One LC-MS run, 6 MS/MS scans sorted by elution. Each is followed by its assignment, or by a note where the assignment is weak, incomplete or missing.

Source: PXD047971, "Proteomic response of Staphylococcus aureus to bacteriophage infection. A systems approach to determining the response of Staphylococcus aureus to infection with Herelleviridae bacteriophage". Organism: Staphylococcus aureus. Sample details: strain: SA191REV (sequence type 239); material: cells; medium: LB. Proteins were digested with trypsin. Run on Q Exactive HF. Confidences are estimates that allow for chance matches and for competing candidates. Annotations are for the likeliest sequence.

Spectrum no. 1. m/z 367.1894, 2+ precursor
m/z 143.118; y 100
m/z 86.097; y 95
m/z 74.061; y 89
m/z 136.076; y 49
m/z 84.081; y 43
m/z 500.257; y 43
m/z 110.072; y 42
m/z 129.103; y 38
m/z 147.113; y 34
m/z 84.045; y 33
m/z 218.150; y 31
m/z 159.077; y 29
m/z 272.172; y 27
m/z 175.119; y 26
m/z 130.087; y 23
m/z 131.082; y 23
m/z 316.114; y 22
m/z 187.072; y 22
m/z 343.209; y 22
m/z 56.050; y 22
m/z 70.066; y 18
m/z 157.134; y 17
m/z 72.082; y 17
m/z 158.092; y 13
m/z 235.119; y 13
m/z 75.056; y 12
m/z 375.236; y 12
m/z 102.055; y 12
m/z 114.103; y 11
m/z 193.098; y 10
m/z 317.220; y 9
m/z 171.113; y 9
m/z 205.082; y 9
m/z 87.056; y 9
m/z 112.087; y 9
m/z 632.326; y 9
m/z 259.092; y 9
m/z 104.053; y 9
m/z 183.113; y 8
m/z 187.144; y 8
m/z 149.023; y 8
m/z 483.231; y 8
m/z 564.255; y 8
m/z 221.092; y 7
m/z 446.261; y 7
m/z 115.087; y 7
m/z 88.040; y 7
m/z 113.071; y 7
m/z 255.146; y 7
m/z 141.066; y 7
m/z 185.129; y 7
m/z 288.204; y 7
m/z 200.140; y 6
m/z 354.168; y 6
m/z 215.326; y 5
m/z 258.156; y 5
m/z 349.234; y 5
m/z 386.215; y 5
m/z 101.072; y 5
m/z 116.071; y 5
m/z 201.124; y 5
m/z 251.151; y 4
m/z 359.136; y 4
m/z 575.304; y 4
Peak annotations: 72.082: immonium V, 74.061: a1, 84.045: immonium E-H2O, 84.081: immonium K-NH3, 102.055: immonium E, 129.103: y1-H2O, 130.087: y1-NH3, 131.082: a2, 141.066: b2-H2O, 147.113: y1, 159.077: b2, 200.140: y2-H2O, 201.124: y2-NH3, 218.150: y2, 316.114: int. GEE, 317.220: y3, 446.261: y4, 575.304: y5, 632.326: y6
Best match: TGEEVAK (confidence 0.99)
Explained intensity: 37%
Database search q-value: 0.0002
Measured neutral mass: 732.364 Da

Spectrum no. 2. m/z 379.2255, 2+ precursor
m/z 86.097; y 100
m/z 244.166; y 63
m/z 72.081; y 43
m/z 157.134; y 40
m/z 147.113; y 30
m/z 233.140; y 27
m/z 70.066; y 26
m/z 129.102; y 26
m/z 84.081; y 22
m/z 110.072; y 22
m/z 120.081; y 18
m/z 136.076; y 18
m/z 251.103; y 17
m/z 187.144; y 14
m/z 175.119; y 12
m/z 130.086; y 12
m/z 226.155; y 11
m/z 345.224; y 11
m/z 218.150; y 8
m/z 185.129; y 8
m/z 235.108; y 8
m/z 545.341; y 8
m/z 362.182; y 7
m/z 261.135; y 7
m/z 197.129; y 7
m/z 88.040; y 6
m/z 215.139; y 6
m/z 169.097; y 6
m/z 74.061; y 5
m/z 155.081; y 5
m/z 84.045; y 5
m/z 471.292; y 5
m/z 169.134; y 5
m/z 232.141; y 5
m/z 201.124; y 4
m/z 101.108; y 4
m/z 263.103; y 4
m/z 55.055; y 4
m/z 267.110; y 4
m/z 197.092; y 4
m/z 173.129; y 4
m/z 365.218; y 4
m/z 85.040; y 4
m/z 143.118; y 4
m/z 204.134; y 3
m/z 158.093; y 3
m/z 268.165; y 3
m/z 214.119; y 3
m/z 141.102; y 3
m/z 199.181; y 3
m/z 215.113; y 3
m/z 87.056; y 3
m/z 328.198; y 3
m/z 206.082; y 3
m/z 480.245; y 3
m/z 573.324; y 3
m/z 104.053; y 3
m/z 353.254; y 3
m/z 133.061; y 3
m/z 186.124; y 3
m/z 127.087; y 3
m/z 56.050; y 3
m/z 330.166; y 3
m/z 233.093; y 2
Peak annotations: 70.066: immonium P, 74.061: immonium T, 84.081: immonium K-NH3, 86.097: immonium L/I, 88.040: immonium D, 101.108: immonium K, 129.102: y1-H2O, 130.086: y1-NH3, 147.113: y1, 157.134: a2, 185.129: b2, 187.144: int. LT-CO, 197.129: int. LT-H2O, 215.139: int. LT, 226.155: y2-H2O, 244.166: y2, 268.165: b3-H2O, 330.166: int. TID, 573.324: y5
Best match: ALTIDPK (confidence 0.80); alternatively anything else (confidence 0.20)
Measured neutral mass: 756.436 Da

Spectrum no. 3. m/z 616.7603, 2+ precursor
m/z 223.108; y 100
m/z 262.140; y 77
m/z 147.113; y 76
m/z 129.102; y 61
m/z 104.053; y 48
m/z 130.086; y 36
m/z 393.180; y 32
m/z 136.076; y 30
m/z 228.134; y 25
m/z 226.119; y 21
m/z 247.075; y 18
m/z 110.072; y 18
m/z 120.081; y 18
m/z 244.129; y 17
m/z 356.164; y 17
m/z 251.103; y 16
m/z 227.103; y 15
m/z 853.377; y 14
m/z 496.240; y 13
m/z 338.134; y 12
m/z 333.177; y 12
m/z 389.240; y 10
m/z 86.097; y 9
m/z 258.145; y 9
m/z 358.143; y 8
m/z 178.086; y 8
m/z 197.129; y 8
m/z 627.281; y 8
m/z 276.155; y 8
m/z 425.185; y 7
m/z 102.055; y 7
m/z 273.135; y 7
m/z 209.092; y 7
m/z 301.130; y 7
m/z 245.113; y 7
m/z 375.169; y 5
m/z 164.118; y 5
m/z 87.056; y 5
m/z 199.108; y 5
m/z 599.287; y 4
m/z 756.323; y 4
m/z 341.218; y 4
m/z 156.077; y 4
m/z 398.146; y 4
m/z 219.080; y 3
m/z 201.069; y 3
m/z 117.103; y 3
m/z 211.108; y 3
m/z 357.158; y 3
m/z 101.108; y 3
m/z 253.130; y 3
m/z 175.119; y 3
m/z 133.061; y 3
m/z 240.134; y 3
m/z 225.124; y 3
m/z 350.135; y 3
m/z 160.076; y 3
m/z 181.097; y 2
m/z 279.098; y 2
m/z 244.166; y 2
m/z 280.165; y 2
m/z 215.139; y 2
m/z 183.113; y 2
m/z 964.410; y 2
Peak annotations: 101.108: immonium K, 102.055: immonium E, 104.053: immonium M, 129.102: y1-H2O, 130.086: y1-NH3, 136.076: immonium Y, 147.113: y1, 199.108: int. EP-CO, 209.092: int. EP-H2O, 223.108: a2, 227.103: int. EP, 251.103: b2, 258.145: y2-H2O, 276.155: y2, 333.177: y3, 350.135: int. YGE, 358.143: int. PEM, 496.240: y4, 627.281: y5, 756.323: y6, 853.377: y7, 964.410: y8-H2O
Best match: SYEPEMYGEK (confidence 0.99)
Explained intensity: 55%
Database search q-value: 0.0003
Measured neutral mass: 1231.506 Da

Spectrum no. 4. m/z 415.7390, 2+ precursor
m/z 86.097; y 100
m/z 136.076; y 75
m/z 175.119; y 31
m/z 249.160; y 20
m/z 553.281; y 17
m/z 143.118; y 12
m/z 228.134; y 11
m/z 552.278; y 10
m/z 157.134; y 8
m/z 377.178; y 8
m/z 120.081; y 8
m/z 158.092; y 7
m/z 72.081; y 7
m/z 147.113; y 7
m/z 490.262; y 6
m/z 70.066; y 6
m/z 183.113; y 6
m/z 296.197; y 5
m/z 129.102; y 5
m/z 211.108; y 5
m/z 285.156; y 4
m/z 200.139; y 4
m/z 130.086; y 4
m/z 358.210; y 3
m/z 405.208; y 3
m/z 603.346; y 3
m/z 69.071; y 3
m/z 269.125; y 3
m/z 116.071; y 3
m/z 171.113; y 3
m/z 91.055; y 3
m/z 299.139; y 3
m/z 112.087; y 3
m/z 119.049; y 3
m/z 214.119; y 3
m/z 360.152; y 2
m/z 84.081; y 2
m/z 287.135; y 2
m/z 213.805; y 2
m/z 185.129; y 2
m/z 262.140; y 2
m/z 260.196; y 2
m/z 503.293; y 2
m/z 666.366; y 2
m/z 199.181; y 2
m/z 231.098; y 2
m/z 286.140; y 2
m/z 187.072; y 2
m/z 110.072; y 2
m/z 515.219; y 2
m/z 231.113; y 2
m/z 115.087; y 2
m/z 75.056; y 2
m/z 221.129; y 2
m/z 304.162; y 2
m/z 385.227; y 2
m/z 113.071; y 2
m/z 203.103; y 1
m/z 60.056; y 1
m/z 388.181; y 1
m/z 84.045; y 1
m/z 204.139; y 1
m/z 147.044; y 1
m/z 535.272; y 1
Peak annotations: 86.097: immonium L/I, 112.087: immonium R-NH3, 158.092: y1-NH3, 175.119: y1, 200.139: a2, 211.108: b2-NH3, 228.134: b2, 360.152: y3-NH3, 377.178: y3, 490.262: y4, 603.346: y5
Best match: LNIISDR (confidence 0.95)
Explained intensity: 39%
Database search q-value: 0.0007
Measured neutral mass: 829.463 Da

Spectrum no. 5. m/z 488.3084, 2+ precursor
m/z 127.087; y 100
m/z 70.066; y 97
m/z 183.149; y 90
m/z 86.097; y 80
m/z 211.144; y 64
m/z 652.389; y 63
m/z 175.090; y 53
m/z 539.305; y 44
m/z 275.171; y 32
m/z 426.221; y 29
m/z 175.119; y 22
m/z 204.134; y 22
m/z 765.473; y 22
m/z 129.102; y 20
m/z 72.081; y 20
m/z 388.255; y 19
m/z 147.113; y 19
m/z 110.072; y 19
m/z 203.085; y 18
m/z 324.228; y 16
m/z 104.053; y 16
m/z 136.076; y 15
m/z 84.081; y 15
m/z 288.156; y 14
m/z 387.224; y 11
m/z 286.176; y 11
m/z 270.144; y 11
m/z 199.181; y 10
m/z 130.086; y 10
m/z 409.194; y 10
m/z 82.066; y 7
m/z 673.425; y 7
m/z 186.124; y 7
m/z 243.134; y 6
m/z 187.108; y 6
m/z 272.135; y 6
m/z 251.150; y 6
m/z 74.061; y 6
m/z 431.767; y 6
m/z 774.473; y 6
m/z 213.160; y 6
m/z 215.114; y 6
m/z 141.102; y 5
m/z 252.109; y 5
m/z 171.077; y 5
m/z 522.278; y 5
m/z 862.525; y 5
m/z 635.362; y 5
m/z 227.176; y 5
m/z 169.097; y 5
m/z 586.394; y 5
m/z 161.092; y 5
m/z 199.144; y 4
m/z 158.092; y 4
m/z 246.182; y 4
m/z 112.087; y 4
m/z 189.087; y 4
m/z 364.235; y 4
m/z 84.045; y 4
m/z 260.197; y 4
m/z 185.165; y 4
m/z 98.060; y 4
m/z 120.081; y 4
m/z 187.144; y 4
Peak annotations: 70.066: immonium P, 86.097: immonium L/I, 110.072: immonium H, 112.087: immonium R-NH3, 158.092: y1-NH3, 175.119: y1, 183.149: a2, 199.181: int. II-CO, 211.144: b2, 227.176: int. II, 251.150: int. IH, 252.109: int. HN, 272.135: y2-NH3, 324.228: b3, 364.235: int. IIH, 409.194: y3-NH3, 426.221: y3, 431.767: y7++, 522.278: y4-NH3, 539.305: y4, 635.362: y5-NH3, 652.389: y5, 765.473: y6, 862.525: y7
Best match: LPIIIHNR (confidence 0.99)
Explained intensity: 54%
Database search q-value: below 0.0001
Measured neutral mass: 974.602 Da
Another precursor seems to contribute: AMTSVVIAGK, 2+, precursor 488.78. Ions: 147.113: y1, 203.085: b2, 204.134: y2, 275.171: y3, 388.255: y4, 586.394: y6, 673.425: y7, 774.473: y8

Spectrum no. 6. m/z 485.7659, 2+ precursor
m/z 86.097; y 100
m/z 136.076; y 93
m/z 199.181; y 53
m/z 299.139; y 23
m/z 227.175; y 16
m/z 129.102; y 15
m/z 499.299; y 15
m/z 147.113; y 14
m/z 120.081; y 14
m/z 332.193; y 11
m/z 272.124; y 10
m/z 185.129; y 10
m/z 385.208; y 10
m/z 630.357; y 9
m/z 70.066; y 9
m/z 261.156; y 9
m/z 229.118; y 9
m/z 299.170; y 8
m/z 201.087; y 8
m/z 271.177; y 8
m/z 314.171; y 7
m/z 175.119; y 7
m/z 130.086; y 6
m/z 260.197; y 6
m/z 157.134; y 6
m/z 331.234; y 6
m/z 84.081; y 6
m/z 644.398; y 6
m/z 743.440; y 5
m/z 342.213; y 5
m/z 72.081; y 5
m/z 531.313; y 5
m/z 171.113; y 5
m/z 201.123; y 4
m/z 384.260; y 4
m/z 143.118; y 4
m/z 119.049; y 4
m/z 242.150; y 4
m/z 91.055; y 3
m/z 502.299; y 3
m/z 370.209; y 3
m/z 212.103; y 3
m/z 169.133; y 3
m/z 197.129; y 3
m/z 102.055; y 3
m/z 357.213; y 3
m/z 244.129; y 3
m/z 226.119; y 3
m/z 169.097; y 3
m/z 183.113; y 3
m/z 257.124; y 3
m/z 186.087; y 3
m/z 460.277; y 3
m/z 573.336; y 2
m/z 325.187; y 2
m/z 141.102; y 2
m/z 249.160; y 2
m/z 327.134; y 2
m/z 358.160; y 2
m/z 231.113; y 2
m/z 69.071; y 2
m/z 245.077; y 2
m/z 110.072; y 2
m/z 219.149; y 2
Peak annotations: 84.081: immonium K-NH3, 86.097: immonium L/I, 102.055: immonium E, 129.102: y1-H2O, 130.086: y1-NH3, 136.076: immonium Y, 147.113: y1, 157.134: int. LA-CO, 185.129: int. LA, 201.087: int. AE, 260.197: y2, 272.124: int. AEA, 299.139: a2, 314.171: int. LAE, 327.134: b2, 331.234: y3, 385.208: int. LAEA, 460.277: y4, 531.313: y5, 644.398: y6
Best match: YYLAEAIK (confidence 0.50); alternatively YYIAEAIK (confidence 0.50)
Leucine and isoleucine cannot be told apart here.
Measured neutral mass: 969.517 Da